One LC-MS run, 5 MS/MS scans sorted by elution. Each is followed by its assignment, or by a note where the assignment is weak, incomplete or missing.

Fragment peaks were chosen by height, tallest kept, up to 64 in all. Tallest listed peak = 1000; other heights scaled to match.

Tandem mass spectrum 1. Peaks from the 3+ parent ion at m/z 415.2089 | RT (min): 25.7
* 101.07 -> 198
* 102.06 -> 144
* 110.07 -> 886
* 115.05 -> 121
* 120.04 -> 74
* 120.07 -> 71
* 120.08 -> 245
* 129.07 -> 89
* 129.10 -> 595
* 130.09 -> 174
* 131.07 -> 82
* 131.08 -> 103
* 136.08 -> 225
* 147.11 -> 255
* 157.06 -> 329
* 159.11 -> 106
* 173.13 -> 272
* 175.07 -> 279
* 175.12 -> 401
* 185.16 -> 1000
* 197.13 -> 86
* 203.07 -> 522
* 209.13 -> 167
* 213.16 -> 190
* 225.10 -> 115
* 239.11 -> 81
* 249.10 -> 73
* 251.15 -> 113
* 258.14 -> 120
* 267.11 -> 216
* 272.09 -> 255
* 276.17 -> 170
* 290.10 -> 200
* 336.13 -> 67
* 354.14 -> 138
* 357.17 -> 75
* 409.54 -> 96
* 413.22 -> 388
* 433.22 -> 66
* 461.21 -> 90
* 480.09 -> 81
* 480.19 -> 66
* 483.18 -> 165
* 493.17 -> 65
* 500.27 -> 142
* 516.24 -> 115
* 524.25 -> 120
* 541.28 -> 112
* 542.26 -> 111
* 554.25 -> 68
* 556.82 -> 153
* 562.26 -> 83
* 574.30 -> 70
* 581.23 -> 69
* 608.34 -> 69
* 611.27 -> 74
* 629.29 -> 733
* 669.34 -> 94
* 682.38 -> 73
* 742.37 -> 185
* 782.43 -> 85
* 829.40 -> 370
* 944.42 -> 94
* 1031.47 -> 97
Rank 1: LVSDSLSEHEK
Match probability: 99%
Elemental formula: C52H86N14O21; Monoisotopic mass: 1242.6092 Da; Mass error: -3.5 ppm; Protein's organism: Homo sapiens
Peak annotations:
* 101.07 -> 198 (?)
* 102.06 -> 144 (Imm-E)
* 110.07 -> 886 (Imm-H)
* 115.05 -> 121 (?)
* 120.04 -> 74 (?)
* 120.07 -> 71 (?)
* 120.08 -> 245 (?)
* 129.07 -> 89 (?)
* 129.10 -> 595 (y1-H2O)
* 130.09 -> 174 (y1-NH3)
* 131.07 -> 82 (?)
* 131.08 -> 103 (?)
* 136.08 -> 225 (?)
* 147.11 -> 255 (y1)
* 157.06 -> 329 (?)
* 159.11 -> 106 (?)
* 173.13 -> 272 (?)
* 175.07 -> 279 (SD-CO internal)
* 175.12 -> 401 (?)
* 185.16 -> 1000 (a2)
* 197.13 -> 86 (?)
* 203.07 -> 522 (SD internal)
* 209.13 -> 167 (?)
* 213.16 -> 190 (b2)
* 225.10 -> 115 (?)
* 239.11 -> 81 (EH-CO internal)
* 249.10 -> 73 (EH-H2O internal)
* 251.15 -> 113 (?)
* 258.14 -> 120 (y2-H2O)
* 267.11 -> 216 (EH internal)
* 272.09 -> 255 (SDS-H2O internal)
* 276.17 -> 170 (?)
* 290.10 -> 200 (SDS internal)
* 336.13 -> 67 (SEH-H2O internal)
* 354.14 -> 138 (SEH internal)
* 357.17 -> 75 (?)
* 409.54 -> 96 (?)
* 413.22 -> 388 (y3)
* 433.22 -> 66 (?)
* 461.21 -> 90 (?)
* 480.09 -> 81 (?)
* 480.19 -> 66 (?)
* 483.18 -> 165 (SEHE internal)
* 493.17 -> 65 (?)
* 500.27 -> 142 (?)
* 516.24 -> 115 (y9^2+)
* 524.25 -> 120 (y4-H2O)
* 541.28 -> 112 (?)
* 542.26 -> 111 (y4)
* 554.25 -> 68 (?)
* 556.82 -> 153 (?)
* 562.26 -> 83 (?)
* 574.30 -> 70 (?)
* 581.23 -> 69 (?)
* 608.34 -> 69 (?)
* 611.27 -> 74 (y5-H2O)
* 629.29 -> 733 (y5)
* 669.34 -> 94 (?)
* 682.38 -> 73 (?)
* 742.37 -> 185 (y6)
* 782.43 -> 85 (?)
* 829.40 -> 370 (y7)
* 944.42 -> 94 (y8)
* 1031.47 -> 97 (y9)

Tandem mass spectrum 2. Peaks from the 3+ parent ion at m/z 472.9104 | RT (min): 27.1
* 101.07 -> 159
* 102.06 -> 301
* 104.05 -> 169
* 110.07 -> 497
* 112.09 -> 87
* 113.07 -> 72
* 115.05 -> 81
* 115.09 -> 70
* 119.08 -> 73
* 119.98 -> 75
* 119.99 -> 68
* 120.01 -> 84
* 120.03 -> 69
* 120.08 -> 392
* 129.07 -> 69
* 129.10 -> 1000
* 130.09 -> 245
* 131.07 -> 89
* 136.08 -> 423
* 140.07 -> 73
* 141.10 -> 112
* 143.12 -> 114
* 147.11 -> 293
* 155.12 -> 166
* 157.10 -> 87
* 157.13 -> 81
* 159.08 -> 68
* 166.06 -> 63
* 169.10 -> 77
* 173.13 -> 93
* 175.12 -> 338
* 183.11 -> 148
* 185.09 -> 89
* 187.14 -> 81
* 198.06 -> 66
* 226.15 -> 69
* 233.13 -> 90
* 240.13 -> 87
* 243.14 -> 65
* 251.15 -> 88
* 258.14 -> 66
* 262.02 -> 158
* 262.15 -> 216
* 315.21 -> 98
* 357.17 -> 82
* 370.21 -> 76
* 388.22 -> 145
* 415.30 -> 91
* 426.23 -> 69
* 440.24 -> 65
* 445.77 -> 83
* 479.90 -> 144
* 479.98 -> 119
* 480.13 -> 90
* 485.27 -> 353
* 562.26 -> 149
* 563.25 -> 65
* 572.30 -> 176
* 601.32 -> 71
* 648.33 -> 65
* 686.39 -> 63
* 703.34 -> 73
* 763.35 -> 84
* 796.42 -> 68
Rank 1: TQKGELGMSPPGSK
Match probability: 90%
Elemental formula: C59H101N17O21S; Monoisotopic mass: 1415.7079 Da; Mass error: +1.1 ppm; Protein's organism: Homo sapiens
Peak annotations:
* 101.07 -> 159 (Imm-Q)
* 102.06 -> 301 (Imm-E)
* 104.05 -> 169 (Imm-M)
* 110.07 -> 497 (?)
* 112.09 -> 87 (?)
* 113.07 -> 72 (?)
* 115.05 -> 81 (?)
* 115.09 -> 70 (?)
* 119.08 -> 73 (?)
* 119.98 -> 75 (?)
* 119.99 -> 68 (?)
* 120.01 -> 84 (?)
* 120.03 -> 69 (?)
* 120.08 -> 392 (?)
* 129.07 -> 69 (?)
* 129.10 -> 1000 (y1-H2O)
* 130.09 -> 245 (y1-NH3)
* 131.07 -> 89 (?)
* 136.08 -> 423 (?)
* 140.07 -> 73 (?)
* 141.10 -> 112 (?)
* 143.12 -> 114 (?)
* 147.11 -> 293 (y1)
* 155.12 -> 166 (?)
* 157.10 -> 87 (?)
* 157.13 -> 81 (?)
* 159.08 -> 68 (?)
* 166.06 -> 63 (?)
* 169.10 -> 77 (?)
* 173.13 -> 93 (?)
* 175.12 -> 338 (?)
* 183.11 -> 148 (?)
* 185.09 -> 89 (?)
* 187.14 -> 81 (?)
* 198.06 -> 66 (?)
* 226.15 -> 69 (?)
* 233.13 -> 90 (?)
* 240.13 -> 87 (?)
* 243.14 -> 65 (y5^2+)
* 251.15 -> 88 (?)
* 258.14 -> 66 (?)
* 262.02 -> 158 (?)
* 262.15 -> 216 (?)
* 315.21 -> 98 (?)
* 357.17 -> 82 (?)
* 370.21 -> 76 (y4-H2O)
* 388.22 -> 145 (y4)
* 415.30 -> 91 (?)
* 426.23 -> 69 (?)
* 440.24 -> 65 (?)
* 445.77 -> 83 (?)
* 479.90 -> 144 (?)
* 479.98 -> 119 (?)
* 480.13 -> 90 (?)
* 485.27 -> 353 (y5)
* 562.26 -> 149 (?)
* 563.25 -> 65 (?)
* 572.30 -> 176 (y6)
* 601.32 -> 71 (?)
* 648.33 -> 65 (?)
* 686.39 -> 63 (?)
* 703.34 -> 73 (y7)
* 763.35 -> 84 (?)
* 796.42 -> 68 (?)

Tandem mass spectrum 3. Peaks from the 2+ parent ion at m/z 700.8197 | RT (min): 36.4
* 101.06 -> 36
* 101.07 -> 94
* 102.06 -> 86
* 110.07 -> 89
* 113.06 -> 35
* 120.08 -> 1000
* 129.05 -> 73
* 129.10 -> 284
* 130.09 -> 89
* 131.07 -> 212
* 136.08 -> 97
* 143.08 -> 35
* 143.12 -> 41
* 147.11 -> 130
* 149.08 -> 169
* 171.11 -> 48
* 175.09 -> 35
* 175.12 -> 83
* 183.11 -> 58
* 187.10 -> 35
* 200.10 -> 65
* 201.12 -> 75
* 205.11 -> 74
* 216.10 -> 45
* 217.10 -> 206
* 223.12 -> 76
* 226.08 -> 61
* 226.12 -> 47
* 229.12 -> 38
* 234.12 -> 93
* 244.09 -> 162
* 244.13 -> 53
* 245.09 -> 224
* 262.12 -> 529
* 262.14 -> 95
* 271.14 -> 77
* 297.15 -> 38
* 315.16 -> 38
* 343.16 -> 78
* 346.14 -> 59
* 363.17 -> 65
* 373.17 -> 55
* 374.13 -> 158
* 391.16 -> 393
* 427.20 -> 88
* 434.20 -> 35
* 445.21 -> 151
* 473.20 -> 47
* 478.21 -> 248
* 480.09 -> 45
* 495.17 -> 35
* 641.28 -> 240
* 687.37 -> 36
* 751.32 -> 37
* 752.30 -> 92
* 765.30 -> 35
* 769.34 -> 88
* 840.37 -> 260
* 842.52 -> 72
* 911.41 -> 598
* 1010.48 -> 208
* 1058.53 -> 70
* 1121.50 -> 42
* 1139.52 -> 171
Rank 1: FNEVAAQYSEDK
Match probability: 99%
Elemental formula: C61H89N15O23; Monoisotopic mass: 1399.6256 Da; Mass error: -0.5 ppm; Protein's organism: Homo sapiens
Peak annotations:
* 101.06 -> 36 (?)
* 101.07 -> 94 (Imm-Q)
* 102.06 -> 86 (Imm-E)
* 110.07 -> 89 (?)
* 113.06 -> 35 (?)
* 120.08 -> 1000 (Imm-F)
* 129.05 -> 73 (?)
* 129.10 -> 284 (y1-H2O)
* 130.09 -> 89 (y1-NH3)
* 131.07 -> 212 (?)
* 136.08 -> 97 (Imm-Y)
* 143.08 -> 35 (AA internal)
* 143.12 -> 41 (VA-CO internal)
* 147.11 -> 130 (y1)
* 149.08 -> 169 (?)
* 171.11 -> 48 (VA internal)
* 175.09 -> 35 (?)
* 175.12 -> 83 (?)
* 183.11 -> 58 (?)
* 187.10 -> 35 (?)
* 200.10 -> 65 (AQ internal)
* 201.12 -> 75 (EV-CO internal)
* 205.11 -> 74 (?)
* 216.10 -> 45 (NE-CO internal)
* 217.10 -> 206 (?)
* 223.12 -> 76 (?)
* 226.08 -> 61 (NE-H2O internal)
* 226.12 -> 47 (?)
* 229.12 -> 38 (EV internal)
* 234.12 -> 93 (a2)
* 244.09 -> 162 (NE internal)
* 244.13 -> 53 (y2-H2O)
* 245.09 -> 224 (b2-NH3)
* 262.12 -> 529 (b2)
* 262.14 -> 95 (y2)
* 271.14 -> 77 (AAQ internal)
* 297.15 -> 38 (?)
* 315.16 -> 38 (?)
* 343.16 -> 78 (NEV internal)
* 346.14 -> 59 (?)
* 363.17 -> 65 (a3)
* 373.17 -> 55 (y3-H2O)
* 374.13 -> 158 (b3-NH3)
* 391.16 -> 393 (b3)
* 427.20 -> 88 (?)
* 434.20 -> 35 (AAQY internal)
* 445.21 -> 151 (?)
* 473.20 -> 47 (b4-NH3)
* 478.21 -> 248 (y4)
* 480.09 -> 45 (?)
* 495.17 -> 35 (YSED internal)
* 641.28 -> 240 (y5)
* 687.37 -> 36 (?)
* 751.32 -> 37 (y6-H2O)
* 752.30 -> 92 (y6-NH3)
* 765.30 -> 35 (?)
* 769.34 -> 88 (y6)
* 840.37 -> 260 (y7)
* 842.52 -> 72 (?)
* 911.41 -> 598 (y8)
* 1010.48 -> 208 (?)
* 1058.53 -> 70 (?)
* 1121.50 -> 42 (?)
* 1139.52 -> 171 (y10)

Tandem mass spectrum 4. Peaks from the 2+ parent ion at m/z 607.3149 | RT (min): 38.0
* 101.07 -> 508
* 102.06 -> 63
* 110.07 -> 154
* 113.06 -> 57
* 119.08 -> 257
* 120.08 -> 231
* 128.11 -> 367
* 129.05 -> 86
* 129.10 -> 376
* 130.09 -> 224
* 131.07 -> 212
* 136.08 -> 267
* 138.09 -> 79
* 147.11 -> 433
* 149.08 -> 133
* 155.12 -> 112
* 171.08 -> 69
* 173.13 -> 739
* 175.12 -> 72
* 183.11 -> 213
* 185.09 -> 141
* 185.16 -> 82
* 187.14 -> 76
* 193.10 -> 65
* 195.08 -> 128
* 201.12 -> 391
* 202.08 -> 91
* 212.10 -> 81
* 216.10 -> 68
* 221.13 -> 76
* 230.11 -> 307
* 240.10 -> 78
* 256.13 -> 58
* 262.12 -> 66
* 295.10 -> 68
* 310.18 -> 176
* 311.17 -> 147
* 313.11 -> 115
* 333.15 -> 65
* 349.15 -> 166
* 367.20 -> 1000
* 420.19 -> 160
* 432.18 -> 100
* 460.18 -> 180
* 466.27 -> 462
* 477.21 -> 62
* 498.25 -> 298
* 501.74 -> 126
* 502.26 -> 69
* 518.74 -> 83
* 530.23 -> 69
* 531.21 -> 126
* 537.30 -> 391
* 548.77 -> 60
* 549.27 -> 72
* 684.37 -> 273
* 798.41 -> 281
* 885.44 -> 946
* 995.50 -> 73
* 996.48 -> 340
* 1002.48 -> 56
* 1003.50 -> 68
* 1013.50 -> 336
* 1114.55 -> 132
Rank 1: VTQSNFAVGYK
Match probability: 99%
Elemental formula: C55H84N14O17; Monoisotopic mass: 1212.6139 Da; Mass error: +1.1 ppm; Protein's organism: Homo sapiens
Peak annotations:
* 101.07 -> 508 (Imm-Q)
* 102.06 -> 63 (?)
* 110.07 -> 154 (?)
* 113.06 -> 57 (?)
* 119.08 -> 257 (?)
* 120.08 -> 231 (Imm-F)
* 128.11 -> 367 (?)
* 129.05 -> 86 (?)
* 129.10 -> 376 (y1-H2O)
* 130.09 -> 224 (y1-NH3)
* 131.07 -> 212 (?)
* 136.08 -> 267 (Imm-Y)
* 138.09 -> 79 (?)
* 147.11 -> 433 (y1)
* 149.08 -> 133 (?)
* 155.12 -> 112 (?)
* 171.08 -> 69 (?)
* 173.13 -> 739 (a2)
* 175.12 -> 72 (?)
* 183.11 -> 213 (b2-H2O)
* 185.09 -> 141 (?)
* 185.16 -> 82 (?)
* 187.14 -> 76 (?)
* 193.10 -> 65 (?)
* 195.08 -> 128 (?)
* 201.12 -> 391 (b2)
* 202.08 -> 91 (SN internal)
* 212.10 -> 81 (TQ-H2O internal)
* 216.10 -> 68 (QS internal)
* 221.13 -> 76 (?)
* 230.11 -> 307 (TQ internal)
* 240.10 -> 78 (?)
* 256.13 -> 58 (?)
* 262.12 -> 66 (NF internal)
* 295.10 -> 68 (?)
* 310.18 -> 176 (y2)
* 311.17 -> 147 (b3-H2O)
* 313.11 -> 115 (?)
* 333.15 -> 65 (NFA internal)
* 349.15 -> 166 (SNF internal)
* 367.20 -> 1000 (y3)
* 420.19 -> 160 (SNFA internal)
* 432.18 -> 100 (?)
* 460.18 -> 180 (?)
* 466.27 -> 462 (y4)
* 477.21 -> 62 (QSNF internal)
* 498.25 -> 298 (y9-H2O^2+)
* 501.74 -> 126 (?)
* 502.26 -> 69 (?)
* 518.74 -> 83 (?)
* 530.23 -> 69 (?)
* 531.21 -> 126 (?)
* 537.30 -> 391 (y5)
* 548.77 -> 60 (y10-H2O^2+)
* 549.27 -> 72 (y10-H2O^2+ isotope)
* 684.37 -> 273 (y6)
* 798.41 -> 281 (y7)
* 885.44 -> 946 (y8)
* 995.50 -> 73 (y9-H2O)
* 996.48 -> 340 (y9-NH3)
* 1002.48 -> 56 (?)
* 1003.50 -> 68 (?)
* 1013.50 -> 336 (y9)
* 1114.55 -> 132 (y10)

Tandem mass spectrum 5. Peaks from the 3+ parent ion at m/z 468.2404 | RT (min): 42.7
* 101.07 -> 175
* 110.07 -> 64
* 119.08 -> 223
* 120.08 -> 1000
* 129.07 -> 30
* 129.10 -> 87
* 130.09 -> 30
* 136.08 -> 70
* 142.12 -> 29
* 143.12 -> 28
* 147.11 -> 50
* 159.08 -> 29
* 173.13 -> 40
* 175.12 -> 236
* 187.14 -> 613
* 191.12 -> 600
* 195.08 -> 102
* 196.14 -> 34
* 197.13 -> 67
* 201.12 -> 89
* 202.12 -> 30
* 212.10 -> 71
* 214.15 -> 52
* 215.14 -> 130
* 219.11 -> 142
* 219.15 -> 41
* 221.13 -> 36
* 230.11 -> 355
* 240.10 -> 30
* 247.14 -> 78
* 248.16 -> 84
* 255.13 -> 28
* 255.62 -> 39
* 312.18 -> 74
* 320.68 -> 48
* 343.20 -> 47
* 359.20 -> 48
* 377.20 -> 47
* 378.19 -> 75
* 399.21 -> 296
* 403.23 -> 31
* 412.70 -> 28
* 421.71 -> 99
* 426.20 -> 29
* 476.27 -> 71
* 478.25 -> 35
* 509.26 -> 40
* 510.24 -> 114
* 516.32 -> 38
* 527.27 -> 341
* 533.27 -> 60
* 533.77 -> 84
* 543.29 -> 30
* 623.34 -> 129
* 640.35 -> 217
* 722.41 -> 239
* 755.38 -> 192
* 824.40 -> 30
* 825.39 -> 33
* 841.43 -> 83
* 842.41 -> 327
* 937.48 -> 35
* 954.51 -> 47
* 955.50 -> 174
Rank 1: GFPQPILSEDGSR
Match probability: 35%
Runners-up: another sequence or form, 65%
Peak annotations:
* 101.07 -> 175 (Imm-Q)
* 110.07 -> 64 (?)
* 119.08 -> 223 (?)
* 120.08 -> 1000 (Imm-F)
* 129.07 -> 30 (?)
* 129.10 -> 87 (?)
* 130.09 -> 30 (?)
* 136.08 -> 70 (?)
* 142.12 -> 29 (?)
* 143.12 -> 28 (?)
* 147.11 -> 50 (?)
* 159.08 -> 29 (?)
* 173.13 -> 40 (?)
* 175.12 -> 236 (y1)
* 187.14 -> 613 (?)
* 191.12 -> 600 (?)
* 195.08 -> 102 (?)
* 196.14 -> 34 (?)
* 197.13 -> 67 (?)
* 201.12 -> 89 (?)
* 202.12 -> 30 (?)
* 212.10 -> 71 (?)
* 214.15 -> 52 (?)
* 215.14 -> 130 (?)
* 219.11 -> 142 (?)
* 219.15 -> 41 (?)
* 221.13 -> 36 (?)
* 230.11 -> 355 (?)
* 240.10 -> 30 (?)
* 247.14 -> 78 (?)
* 248.16 -> 84 (?)
* 255.13 -> 28 (?)
* 255.62 -> 39 (?)
* 312.18 -> 74 (?)
* 320.68 -> 48 (?)
* 343.20 -> 47 (?)
* 359.20 -> 48 (?)
* 377.20 -> 47 (?)
* 378.19 -> 75 (?)
* 399.21 -> 296 (?)
* 403.23 -> 31 (?)
* 412.70 -> 28 (?)
* 421.71 -> 99 (?)
* 426.20 -> 29 (?)
* 476.27 -> 71 (?)
* 478.25 -> 35 (y9-H2O^2+)
* 509.26 -> 40 (?)
* 510.24 -> 114 (b5-NH3)
* 516.32 -> 38 (?)
* 527.27 -> 341 (b5)
* 533.27 -> 60 (?)
* 533.77 -> 84 (?)
* 543.29 -> 30 (?)
* 623.34 -> 129 (?)
* 640.35 -> 217 (b6)
* 722.41 -> 239 (?)
* 755.38 -> 192 (?)
* 824.40 -> 30 (?)
* 825.39 -> 33 (?)
* 841.43 -> 83 (?)
* 842.41 -> 327 (?)
* 937.48 -> 35 (?)
* 954.51 -> 47 (?)
* 955.50 -> 174 (y9-H2O)

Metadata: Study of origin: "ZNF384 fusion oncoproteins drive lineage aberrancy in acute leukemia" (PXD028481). The biological source of the sample is Homo sapiens. The digest was prepared with trypsin. Fragment spectra were generated by HCD and measured on Q Exactive.